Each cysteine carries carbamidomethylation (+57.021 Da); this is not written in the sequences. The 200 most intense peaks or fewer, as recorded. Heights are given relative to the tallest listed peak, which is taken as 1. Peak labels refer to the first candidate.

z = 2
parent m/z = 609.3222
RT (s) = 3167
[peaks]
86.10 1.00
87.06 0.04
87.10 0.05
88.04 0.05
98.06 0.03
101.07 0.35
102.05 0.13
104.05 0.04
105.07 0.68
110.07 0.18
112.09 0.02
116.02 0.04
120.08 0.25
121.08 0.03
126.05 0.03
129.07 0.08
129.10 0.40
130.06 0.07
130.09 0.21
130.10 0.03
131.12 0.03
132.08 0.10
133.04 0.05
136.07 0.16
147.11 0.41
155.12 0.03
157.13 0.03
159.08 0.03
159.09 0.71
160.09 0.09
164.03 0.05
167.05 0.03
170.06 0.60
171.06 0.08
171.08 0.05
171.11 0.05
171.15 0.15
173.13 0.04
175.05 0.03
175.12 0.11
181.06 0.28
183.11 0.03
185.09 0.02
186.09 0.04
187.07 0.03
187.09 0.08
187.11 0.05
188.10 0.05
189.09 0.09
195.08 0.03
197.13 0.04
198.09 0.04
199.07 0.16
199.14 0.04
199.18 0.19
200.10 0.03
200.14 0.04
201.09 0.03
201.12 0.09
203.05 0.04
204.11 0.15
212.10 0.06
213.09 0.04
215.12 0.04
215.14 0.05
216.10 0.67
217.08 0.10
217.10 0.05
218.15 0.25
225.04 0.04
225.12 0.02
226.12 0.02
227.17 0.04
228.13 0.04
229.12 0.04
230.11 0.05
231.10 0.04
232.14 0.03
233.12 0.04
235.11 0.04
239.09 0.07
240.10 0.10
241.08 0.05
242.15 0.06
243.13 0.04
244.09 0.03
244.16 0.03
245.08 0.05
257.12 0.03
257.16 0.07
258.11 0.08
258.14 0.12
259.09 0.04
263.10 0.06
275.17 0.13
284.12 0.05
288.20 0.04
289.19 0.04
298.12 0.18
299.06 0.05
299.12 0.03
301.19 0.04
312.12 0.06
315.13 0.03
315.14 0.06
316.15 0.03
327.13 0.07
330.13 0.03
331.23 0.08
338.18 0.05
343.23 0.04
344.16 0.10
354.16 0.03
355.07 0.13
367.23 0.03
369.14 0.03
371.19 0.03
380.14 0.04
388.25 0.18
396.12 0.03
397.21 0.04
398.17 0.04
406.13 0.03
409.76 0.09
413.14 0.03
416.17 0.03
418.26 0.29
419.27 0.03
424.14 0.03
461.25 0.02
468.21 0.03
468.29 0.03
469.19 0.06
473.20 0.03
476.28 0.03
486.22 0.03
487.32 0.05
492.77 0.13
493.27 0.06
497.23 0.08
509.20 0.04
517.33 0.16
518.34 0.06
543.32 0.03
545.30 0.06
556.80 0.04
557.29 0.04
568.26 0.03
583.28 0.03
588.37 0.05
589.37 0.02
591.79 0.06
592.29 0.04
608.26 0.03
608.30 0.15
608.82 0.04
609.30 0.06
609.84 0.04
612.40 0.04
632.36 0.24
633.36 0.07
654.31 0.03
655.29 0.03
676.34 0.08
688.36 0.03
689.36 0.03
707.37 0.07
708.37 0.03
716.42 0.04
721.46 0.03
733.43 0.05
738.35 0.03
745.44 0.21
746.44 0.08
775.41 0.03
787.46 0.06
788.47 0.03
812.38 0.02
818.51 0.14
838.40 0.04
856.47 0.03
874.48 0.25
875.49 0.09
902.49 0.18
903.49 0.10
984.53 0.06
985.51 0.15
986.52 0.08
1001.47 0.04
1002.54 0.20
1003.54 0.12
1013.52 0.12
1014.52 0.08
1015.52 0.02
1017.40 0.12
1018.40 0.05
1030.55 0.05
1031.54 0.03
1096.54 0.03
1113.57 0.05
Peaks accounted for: 86.10 = imm L/I, 87.10 = imm L/I isotope, 88.04 = imm D, 101.07 = imm Q, 102.05 = imm E, 129.10 = y1-H2O, 130.09 = y1-NH3, 147.11 = y1, 188.10 = a2, 198.09 = b2-H2O, 199.07 = b2-NH3, 200.14 = y2-H2O, 201.12 = y2-NH3, 216.10 = b2, 218.15 = y2, 327.13 = b3-NH3, 331.23 = y3, 344.16 = b3, 371.19 = internal QEL, 418.26 = y4, 419.27 = y4 isotope, 473.20 = b4, 486.22 = internal QELD, 492.77 = y9-H2O++, 493.27 = y9-H2O++ isotope, 517.33 = y5, 518.34 = y5 isotope, 556.80 = y10-H2O++, 557.29 = y10-H2O++ isotope, 632.36 = y6, 633.36 = y6 isotope, 745.44 = y7, 746.44 = y7 isotope, 856.47 = y8-H2O, 874.48 = y8, 875.49 = y8 isotope, 984.53 = y9-H2O, 985.51 = y9-NH3, 986.52 = y9-NH3 isotope, 1002.54 = y9, 1003.54 = y9 isotope, 1113.57 = y10-NH3
Proposed sequence: SQQELDVSLAK (confidence 0.99)
Elemental formula: C51H88N14O20
Calculated monoisotopic mass: 1216.6299 Da
Precursor error: -0.1 ppm
Explained intensity: 38%
Cleavages seen: 9 of 10
Precursor neutral mass: 1216.630 Da
Order not fixed by the main ion series: S1-Q2

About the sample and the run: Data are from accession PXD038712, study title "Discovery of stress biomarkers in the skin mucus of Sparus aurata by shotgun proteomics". The sample under study is from Sparus aurata. Gilthead seabream were exposed to mild and more intense levels of different stressors (overcrowding, repeated net-handling, hypoxia) in triplicate tanks, with four fish per tank sampled. Skin mucus proteomes were profiled by shotgun proteomics to find minimally invasive stress biomarkers and stress-related pathway changes. Experimental condition: material: skin mucus; treatment: hypoxia. Protease: trypsin. The instrument was Q Exactive.